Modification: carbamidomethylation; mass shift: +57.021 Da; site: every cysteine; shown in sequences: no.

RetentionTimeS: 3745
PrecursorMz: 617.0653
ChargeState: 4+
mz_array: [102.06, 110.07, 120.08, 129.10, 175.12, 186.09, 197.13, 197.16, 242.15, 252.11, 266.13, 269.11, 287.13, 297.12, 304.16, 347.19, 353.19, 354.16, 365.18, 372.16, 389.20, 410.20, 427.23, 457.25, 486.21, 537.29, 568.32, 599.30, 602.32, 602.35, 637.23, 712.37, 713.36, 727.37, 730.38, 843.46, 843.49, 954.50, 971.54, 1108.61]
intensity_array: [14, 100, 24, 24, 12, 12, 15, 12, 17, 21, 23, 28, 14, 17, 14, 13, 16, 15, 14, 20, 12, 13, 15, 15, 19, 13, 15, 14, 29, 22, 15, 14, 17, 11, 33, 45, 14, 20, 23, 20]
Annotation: [(175.12, "y1"), (304.16, "y2"), (602.32, "y5"), (730.38, "y6"), (843.46, "y7"), (971.54, "y8"), (1108.61, "y9"), (712.37, "y6-H2O"), (713.36, "y6-NH3"), (954.50, "y8-NH3"), (242.15, "internal-LQ"), (252.11, "internal-HN"), (266.13, "internal-HQ"), (372.16, "internal-SFH"), (486.21, "internal-SFHN"), (110.07, "imm(H)"), (120.08, "imm(F)")]
Possible identities:
1. KLSFHNLQEEMHQLQGQLER | 0.90
Chemical formula: C106H169N33O33S; Theoretical neutral mass: 2464.2281 Da; Mass error: +1.6 ppm; Intensity explained: 56%; Source protein: Golgb1 protein (Golgb1, B2RWW2); Stretches of unproven order: K1-M11, G16-L18

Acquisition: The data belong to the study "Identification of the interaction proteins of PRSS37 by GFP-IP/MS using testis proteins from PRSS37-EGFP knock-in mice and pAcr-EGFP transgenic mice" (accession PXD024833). The specimen is from Mus musculus. Conditions of this sample: material: testis; genotype: PRSS37-EGFP knock-in heterozygous; extract: anti-GFP immunoprecipitation. Protease: trypsin. Measurements were performed with TripleTOF 5600 as the instrument.